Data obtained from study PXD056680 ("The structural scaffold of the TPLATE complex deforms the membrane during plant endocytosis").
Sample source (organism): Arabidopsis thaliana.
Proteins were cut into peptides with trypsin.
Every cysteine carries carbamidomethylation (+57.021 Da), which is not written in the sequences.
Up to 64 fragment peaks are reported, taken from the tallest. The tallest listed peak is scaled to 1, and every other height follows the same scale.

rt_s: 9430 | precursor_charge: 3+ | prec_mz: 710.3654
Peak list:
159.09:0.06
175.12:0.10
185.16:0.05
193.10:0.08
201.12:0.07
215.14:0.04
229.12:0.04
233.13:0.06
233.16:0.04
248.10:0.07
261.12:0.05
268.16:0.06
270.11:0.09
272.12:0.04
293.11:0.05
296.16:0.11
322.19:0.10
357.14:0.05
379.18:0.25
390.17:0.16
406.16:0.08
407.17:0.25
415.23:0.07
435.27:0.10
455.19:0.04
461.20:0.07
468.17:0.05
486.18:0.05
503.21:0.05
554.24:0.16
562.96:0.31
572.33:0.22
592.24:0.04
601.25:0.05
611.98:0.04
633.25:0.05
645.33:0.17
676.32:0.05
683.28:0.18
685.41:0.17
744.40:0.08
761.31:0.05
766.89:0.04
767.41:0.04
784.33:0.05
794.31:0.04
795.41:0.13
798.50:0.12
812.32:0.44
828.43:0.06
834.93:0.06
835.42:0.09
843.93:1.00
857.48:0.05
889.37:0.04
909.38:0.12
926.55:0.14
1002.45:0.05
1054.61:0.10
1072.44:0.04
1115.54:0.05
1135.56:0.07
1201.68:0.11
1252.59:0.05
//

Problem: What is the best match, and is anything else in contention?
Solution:
- [Gln->pyro-Glu]-QALFPGDSEFQQLLHIFR (prob. 0.99)

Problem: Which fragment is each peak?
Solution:
  843.93 y14^2+
  572.33 y4
  685.41 y5
  926.55 y7
  795.41 y13^2+
  798.50 y6
  1201.68 y9
  296.16 b3
  1054.61 y8
  322.19 y2
  175.12 y1
  435.27 y3
  270.11 PGD internal
  835.42 y14-17^2+
  415.23 LFPG internal
  268.16 a3
  834.93 y14-18^2+
  633.25 PGDSEF internal
  486.18 PGDSE internal
  357.14 PGDS internal
  611.98 y15^3+
  766.89 y12^2+